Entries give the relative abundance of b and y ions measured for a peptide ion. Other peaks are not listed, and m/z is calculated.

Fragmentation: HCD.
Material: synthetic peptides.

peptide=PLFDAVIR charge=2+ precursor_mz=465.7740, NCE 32
175.119 525 y1
211.144 417 b2
287.171 10 y5^2
288.203 101 y2
358.213 77 b3
387.271 46 y3
458.309 294 y4
473.239 4 b4
544.277 45 b5
573.336 244 y5
720.404 999 y6
833.488 634 y7

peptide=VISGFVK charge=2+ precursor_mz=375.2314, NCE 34
147.113 999 y1
213.160 383 b2
246.181 85 y2
357.213 206 b4
537.303 622 y5

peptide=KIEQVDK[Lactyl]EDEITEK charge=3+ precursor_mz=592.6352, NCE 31
147.113 999 y1
242.186 199 b2
276.155 357 y2
367.682 56 y6^2
371.229 288 b3
377.203 730 y3
457.253 49 b7^2
499.287 415 b4
532.261 129 y8^2
589.775 62 y9^2
598.356 255 b5
619.330 517 y5
639.309 123 y10^2
703.338 75 y11^2
713.383 313 b6
734.357 932 y6
815.396 27 b13^2
863.399 577 y7
913.499 141 b7
1063.515 227 y8
1157.568 49 b9
1178.542 40 y9
1286.611 27 b10

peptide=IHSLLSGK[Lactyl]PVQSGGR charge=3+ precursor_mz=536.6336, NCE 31
175.119 999 y1
232.140 49 y2
251.150 196 b2
289.162 143 y3
338.182 115 b3
350.690 159 y7^2
376.194 190 y4
450.749 25 y8^2
451.266 140 b4
454.764 24 b8^2
504.252 847 y5
522.775 27 y10^2
564.350 230 b5
603.321 323 y6
651.382 97 b6
700.374 827 y7
708.404 36 b7
908.520 116 b8
957.511 16 y9
1044.543 14 y10

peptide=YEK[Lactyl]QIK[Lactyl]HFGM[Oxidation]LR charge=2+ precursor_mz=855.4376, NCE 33
175.119 474 y1
288.203 196 y2
293.113 226 b2
388.697 37 y6^2
435.238 44 y3
488.755 96 y7^2
492.260 394 y4
493.229 999 b3
545.297 57 y8^2
609.327 64 y9^2
621.288 477 b4
639.328 437 y5
709.385 495 y10^2
734.372 240 b5
773.906 166 y11^2
776.387 878 y6
934.488 112 b6
976.503 726 y7
1071.547 177 b7
1089.587 492 y8
1217.646 326 y9
1218.615 215 b8
1417.762 143 y10

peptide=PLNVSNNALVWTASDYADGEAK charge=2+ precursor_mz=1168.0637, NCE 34
147.113 123 y1
211.144 321 b2
218.150 270 y2
325.187 999 b3
347.193 66 y3
404.214 434 y4
424.255 348 b4
511.287 67 b5
519.241 247 y5
590.278 160 y6
625.330 67 b6
739.373 72 b7
753.341 348 y7
810.410 142 b8
868.368 94 y8
923.495 80 b9
955.400 214 y9
1022.563 84 b10
1026.438 162 y10
1127.485 289 y11
1313.564 404 y12
1412.633 158 y13
1525.717 92 y14
1596.754 73 y15
1911.872 74 y18

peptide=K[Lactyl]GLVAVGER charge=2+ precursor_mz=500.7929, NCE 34
175.119 999 y1
258.145 185 b2
371.229 877 b3
470.297 296 b4
541.334 390 b5
640.403 189 b6

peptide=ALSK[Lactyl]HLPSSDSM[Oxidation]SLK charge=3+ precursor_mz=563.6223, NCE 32
147.113 443 y1
185.128 518 b2
260.197 108 y2
272.160 166 b3
347.229 290 y3
348.665 72 y6^2
484.224 499 y9^2
497.272 8 b9^2
554.785 223 b10^2
581.296 293 y5
609.336 484 b5
696.323 52 y6
709.353 64 y12^2
722.420 510 b6
752.869 339 y13^2
783.355 198 y7
809.411 104 y14^2
870.387 335 y8
967.440 999 y9
993.536 31 b9
1080.524 217 y10
1217.583 13 y11

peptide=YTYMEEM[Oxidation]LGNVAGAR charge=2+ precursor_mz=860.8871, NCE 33
175.119 999 y1
246.156 213 y2
265.118 220 b2
303.178 194 y3
374.215 538 y4
428.182 125 b3
587.326 240 y6
644.347 703 y7
757.432 376 y8
904.467 141 y9
1033.510 162 y10
1162.552 298 y11
1293.593 155 y12
1456.656 93 y13

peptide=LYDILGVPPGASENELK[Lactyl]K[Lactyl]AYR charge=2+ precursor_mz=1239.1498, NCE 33
175.119 83 y1
277.155 56 b2
338.182 33 y2
392.182 327 b3
409.219 50 y3
505.266 62 b4
609.336 46 y4
618.350 25 b5
675.371 20 b6
774.440 31 b7
803.907 150 y13^2
809.452 29 y5
852.434 750 y14^2
922.536 80 y6
1051.578 23 y7
1165.621 74 y8
1294.664 24 y9
1381.696 78 y10
1452.733 33 y11
1509.754 151 y12
1606.807 122 y13
1703.860 999 y14
1859.950 35 y16

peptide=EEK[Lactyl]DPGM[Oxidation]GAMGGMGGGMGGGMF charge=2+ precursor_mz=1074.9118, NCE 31
166.086 444 y1
259.092 316 b2
297.127 619 y2
354.148 508 y3
411.170 406 y4
459.209 947 b3
468.191 591 y5
574.235 545 b4
596.236 39 b11^2
599.232 263 y6
624.747 336 b12^2
656.253 305 y7
690.267 89 b13^2
713.275 401 y8
718.778 36 b14^2
728.310 415 b6
747.289 303 b15^2
770.296 842 y9
775.800 369 b16^2
875.345 609 b7
901.336 194 y10
932.367 257 b8
958.358 679 y11
1003.404 999 b9
1010.391 46 y21^2
1015.379 982 y12
1134.444 581 b10
1146.420 532 y13
1217.457 20 y14
1248.487 186 b12
1274.479 482 y15
1379.528 14 b13
1436.549 103 b14
1478.535 30 y17
1493.571 138 b15
1550.592 63 b16
1575.588 635 y18